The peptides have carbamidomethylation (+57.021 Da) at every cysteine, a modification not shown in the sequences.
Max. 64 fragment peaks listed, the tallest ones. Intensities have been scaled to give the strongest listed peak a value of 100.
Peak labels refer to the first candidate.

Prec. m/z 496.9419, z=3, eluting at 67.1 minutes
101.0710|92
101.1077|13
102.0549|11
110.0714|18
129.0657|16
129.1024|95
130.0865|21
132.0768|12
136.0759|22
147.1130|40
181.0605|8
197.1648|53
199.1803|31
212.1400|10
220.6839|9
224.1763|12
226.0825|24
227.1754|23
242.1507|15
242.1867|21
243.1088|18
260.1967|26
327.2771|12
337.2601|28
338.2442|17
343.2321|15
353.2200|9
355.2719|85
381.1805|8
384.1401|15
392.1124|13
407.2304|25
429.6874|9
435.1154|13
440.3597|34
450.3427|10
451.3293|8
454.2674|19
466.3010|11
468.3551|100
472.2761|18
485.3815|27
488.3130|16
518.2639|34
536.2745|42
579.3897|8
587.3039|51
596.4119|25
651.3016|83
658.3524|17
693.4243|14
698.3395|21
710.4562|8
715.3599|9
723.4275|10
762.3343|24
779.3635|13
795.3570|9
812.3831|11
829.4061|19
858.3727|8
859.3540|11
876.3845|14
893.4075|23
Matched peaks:
b4+ 468.36
y1-H2O+ 129.10
immonium Q 101.07
b3+ 355.27
y5+ 651.30
y5-CH4SO+ 587.30
y4+ 536.27
y1+ 147.11
y4-H2O+ 518.26
a4+ 440.36
LL-CO internal 199.18
b3-H2O+ 337.26
y2+ 260.20
y3+ 407.23
b5+ 596.41
y6-NH3+ 762.33
LL internal 227.18
y7+ 893.41
b2+ 242.19
y1-NH3+ 130.09
y7-CH4SO+ 829.41
QN internal 243.11
y4-CH4SO+ 472.28
b3-NH3+ 338.24
IQ internal 242.15
y3-CH4SO+ 343.23
y7-NH3+ 876.38
b6-NH3+ 693.42
y6+ 779.36
a1+ 101.11
DEM[Oxidation] internal 392.11
a3+ 327.28
b2-H2O+ 224.18
immonium E 102.05
b4-H2O+ 450.34
y6-CH4SO+ 715.36
b4-NH3+ 451.33
b6+ 710.46
b5-NH3+ 579.39
y6-H2O++ 381.18
Peptide call: KLLIQNQDEM[Oxidation]LK
Posterior probability: 0.50
Could also be: KILIQNQDEM[Oxidation]IK, probability 0.50
Measured neutral mass: 1487.804 Da

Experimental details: Taxon: Saccharomyces cerevisiae. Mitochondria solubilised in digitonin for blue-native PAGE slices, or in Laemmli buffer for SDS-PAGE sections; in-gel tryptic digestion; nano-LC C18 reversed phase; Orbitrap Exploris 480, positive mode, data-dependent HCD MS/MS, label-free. Experimental condition: material: mitochondria. Digestion enzyme: trypsin. For these measurements the instrument was Orbitrap Exploris 480.